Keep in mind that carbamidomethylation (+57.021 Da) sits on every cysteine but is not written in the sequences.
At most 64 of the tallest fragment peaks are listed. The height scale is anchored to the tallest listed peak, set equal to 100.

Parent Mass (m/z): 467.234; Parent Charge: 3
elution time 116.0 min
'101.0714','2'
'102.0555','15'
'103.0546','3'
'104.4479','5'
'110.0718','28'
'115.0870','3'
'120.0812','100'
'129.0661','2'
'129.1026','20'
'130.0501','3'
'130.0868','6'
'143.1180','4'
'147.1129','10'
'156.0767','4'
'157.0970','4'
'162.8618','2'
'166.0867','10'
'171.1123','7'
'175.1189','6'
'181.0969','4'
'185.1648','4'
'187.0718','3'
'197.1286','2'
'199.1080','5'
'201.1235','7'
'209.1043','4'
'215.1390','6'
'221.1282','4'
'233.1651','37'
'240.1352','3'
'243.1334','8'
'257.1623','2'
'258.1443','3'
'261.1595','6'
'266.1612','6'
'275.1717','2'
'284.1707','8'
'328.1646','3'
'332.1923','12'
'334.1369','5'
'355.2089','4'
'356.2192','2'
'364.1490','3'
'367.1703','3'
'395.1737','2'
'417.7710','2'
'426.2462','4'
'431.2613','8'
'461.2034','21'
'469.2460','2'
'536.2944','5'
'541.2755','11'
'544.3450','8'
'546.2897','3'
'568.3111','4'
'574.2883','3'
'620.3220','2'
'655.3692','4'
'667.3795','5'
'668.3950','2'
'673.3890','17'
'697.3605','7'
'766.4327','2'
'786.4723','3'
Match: PTFDIEGVDAAHK (almost certain, 99%)
Modified residues: none | Chemical formula: C62H94N16O21 | Bonds covered: 9 of 12 | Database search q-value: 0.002 | From protein: Homoserine dehydrogenase (L490_1718, A0ABR4RE89) | Residues: 193-205 | Taxon: Bordetella bronchiseptica | Termini: one end was not made by the enzyme
Fragment annotation:
'101.0714','2' ?
'102.0555','15' E immonium
'103.0546','3' ?
'104.4479','5' ?
'110.0718','28' H immonium
'115.0870','3' ?
'120.0812','100' F immonium
'129.0661','2' ?
'129.1026','20' y1-18
'130.0501','3' ?
'130.0868','6' y1-17
'143.1180','4' ?
'147.1129','10' y1
'156.0767','4' ?
'157.0970','4' int. GV
'162.8618','2' ?
'166.0867','10' ?
'171.1123','7' a2
'175.1189','6' ?
'181.0969','4' b2-18
'185.1648','4' ?
'187.0718','3' int. EG
'197.1286','2' ?
'199.1080','5' b2
'201.1235','7' ?
'209.1043','4' int. AH
'215.1390','6' int. IE-28
'221.1282','4' ?
'233.1651','37' ?
'240.1352','3' ?
'243.1334','8' int. IE
'257.1623','2' ?
'258.1443','3' ?
'261.1595','6' ?
'266.1612','6' y2-18
'275.1717','2' ?
'284.1707','8' y2
'328.1646','3' b3-18
'332.1923','12' ?
'334.1369','5' ?
'355.2089','4' y3
'356.2192','2' ?
'364.1490','3' int. TFD
'367.1703','3' ?
'395.1737','2' ?
'417.7710','2' ?
'426.2462','4' y4
'431.2613','8' ?
'461.2034','21' b4
'469.2460','2' ?
'536.2944','5' ?
'541.2755','11' y5
'544.3450','8' ?
'546.2897','3' a5
'568.3111','4' ?
'574.2883','3' b5
'620.3220','2' ?
'655.3692','4' ?
'667.3795','5' ?
'668.3950','2' ?
'673.3890','17' ?
'697.3605','7' y7
'766.4327','2' ?
'786.4723','3' ?

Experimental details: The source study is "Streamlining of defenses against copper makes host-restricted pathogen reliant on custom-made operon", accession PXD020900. The sample was prepared from Bordetella bronchiseptica. Sample details: material: cells; medium: Stainer-Scholte medium. The protein sample was treated with trypsin for digestion. MS/MS acquired on Q Exactive.